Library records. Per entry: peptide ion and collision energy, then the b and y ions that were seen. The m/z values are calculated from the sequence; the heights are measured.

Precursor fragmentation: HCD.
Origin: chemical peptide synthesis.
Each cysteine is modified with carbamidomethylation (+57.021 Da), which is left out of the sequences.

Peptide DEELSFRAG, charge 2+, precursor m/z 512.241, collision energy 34
m=147.076 i=2.0 y2
m=245.077 i=75.0 b2
m=269.143 i=2.0 y5++
m=303.178 i=10.0 y3
m=374.119 i=33.0 b3
m=450.246 i=25.0 y4
m=487.203 i=1.0 b4
m=537.278 i=100.0 y5
m=650.362 i=63.0 y6
m=779.405 i=53.0 y7
m=877.405 i=1.0 b7

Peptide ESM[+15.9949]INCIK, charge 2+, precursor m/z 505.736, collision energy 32
m=147.113 i=33.0 y1
m=217.082 i=4.0 b2
m=260.197 i=13.0 y2
m=364.117 i=7.0 b3
m=397.699 i=10.0 y6++
m=420.228 i=32.0 y3
m=441.215 i=6.0 y7++
m=534.270 i=100.0 y4
m=647.354 i=74.0 y5
m=794.390 i=14.0 y6
m=881.422 i=3.0 y7

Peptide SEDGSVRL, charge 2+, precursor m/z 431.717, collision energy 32
m=217.082 i=27.0 b2
m=288.203 i=6.0 y2
m=332.109 i=3.0 b3
m=387.271 i=10.0 y3
m=474.303 i=7.0 y4
m=531.325 i=55.0 y5
m=646.352 i=100.0 y6
m=775.394 i=4.0 y7

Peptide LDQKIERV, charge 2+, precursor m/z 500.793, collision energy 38
m=118.086 i=5.0 y1
m=229.118 i=17.0 b2
m=243.140 i=8.0 b4++
m=274.187 i=21.0 y2
m=322.708 i=9.0 y5++
m=403.230 i=40.0 y3
m=442.253 i=7.0 b7++
m=444.251 i=10.0 y7++
m=516.314 i=100.0 y4
m=644.409 i=69.0 y5
m=772.468 i=34.0 y6
m=887.495 i=30.0 y7

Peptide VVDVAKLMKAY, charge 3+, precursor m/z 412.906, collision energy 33
m=182.081 i=100.0 y1
m=199.144 i=30.0 b2
m=253.118 i=43.0 y2
m=314.171 i=40.0 b3
m=377.220 i=20.0 y6++
m=381.213 i=46.0 y3
m=412.739 i=19.0 y7++
m=413.239 i=14.0 b4
m=462.273 i=25.0 y8++
m=512.254 i=33.0 y4
m=519.786 i=44.0 y9++
m=528.318 i=6.0 b10++
m=569.320 i=30.0 y10++
m=625.338 i=38.0 y5
m=753.433 i=41.0 y6
m=824.470 i=47.0 y7
m=923.538 i=12.0 y8
m=1038.565 i=7.0 y9

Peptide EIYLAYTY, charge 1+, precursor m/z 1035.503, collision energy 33
m=182.081 i=4.0 y1
m=243.134 i=72.0 b2
m=283.129 i=20.0 y2
m=406.197 i=100.0 b3
m=446.192 i=4.0 y3
m=519.281 i=29.0 b4
m=590.318 i=23.0 b5

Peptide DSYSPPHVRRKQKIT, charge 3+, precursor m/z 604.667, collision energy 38
m=120.066 i=4.0 y1
m=203.066 i=13.0 b2
m=233.150 i=1.0 y2
m=361.245 i=1.0 y3
m=366.130 i=3.0 b3
m=453.162 i=2.0 b4
m=583.367 i=2.0 y9++
m=617.398 i=1.0 y5
m=631.894 i=18.0 y10++
m=680.420 i=100.0 y11++
m=723.936 i=99.0 y12++
m=773.499 i=1.0 y6
m=790.426 i=4.0 b13++
m=805.468 i=44.0 y13++
m=848.984 i=4.0 y14++

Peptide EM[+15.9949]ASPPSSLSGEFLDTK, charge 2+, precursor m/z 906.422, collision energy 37
m=147.113 i=31.0 y1
m=248.160 i=100.0 y2
m=277.085 i=85.7 b2
m=348.122 i=42.8 b3
m=363.187 i=40.5 y3
m=435.154 i=7.1 b4
m=476.271 i=31.0 y4
m=623.340 i=50.0 y5
m=640.822 i=16.7 y12++
m=689.348 i=61.9 y13++
m=752.383 i=9.5 y6
m=809.404 i=38.1 y7
m=896.436 i=57.1 y8
m=1009.520 i=14.3 y9
m=1096.552 i=19.0 y10
m=1183.584 i=33.3 y11
m=1280.637 i=54.8 y12
m=1377.690 i=90.5 y13
m=1464.722 i=7.1 y14

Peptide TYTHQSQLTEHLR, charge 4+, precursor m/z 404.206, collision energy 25
m=175.119 i=6.0 y1
m=213.135 i=6.0 y3++
m=265.118 i=9.0 b2
m=277.656 i=2.0 y4++
m=288.203 i=9.0 y2
m=328.180 i=11.0 y5++
m=384.722 i=8.0 y6++
m=416.886 i=33.0 y10+++
m=423.691 i=2.0 b7++
m=425.262 i=19.0 y3
m=448.751 i=2.0 y7++
m=450.569 i=100.0 y11+++
m=492.267 i=9.0 y8++
m=504.923 i=49.0 y12+++
m=554.305 i=25.0 y4
m=556.296 i=17.0 y9++
m=624.826 i=11.0 y10++
m=655.352 i=35.0 y5
m=675.350 i=4.0 y11++
m=768.436 i=11.0 y6
m=896.495 i=1.0 y7

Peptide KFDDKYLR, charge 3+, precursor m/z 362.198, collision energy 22
m=175.119 i=10.0 y1
m=226.137 i=11.0 y3++
m=276.171 i=1.0 b2
m=288.203 i=29.0 y2
m=290.184 i=23.0 y4++
m=317.663 i=1.0 b5++
m=347.698 i=100.0 y5++
m=391.198 i=24.0 b3
m=399.195 i=1.0 b6++
m=405.211 i=12.0 y6++
m=451.266 i=51.0 y3
m=478.745 i=60.0 y7++
m=506.225 i=6.0 b4
m=579.361 i=2.0 y4
m=634.320 i=3.0 b5
m=694.388 i=2.0 y5
m=809.415 i=2.0 y6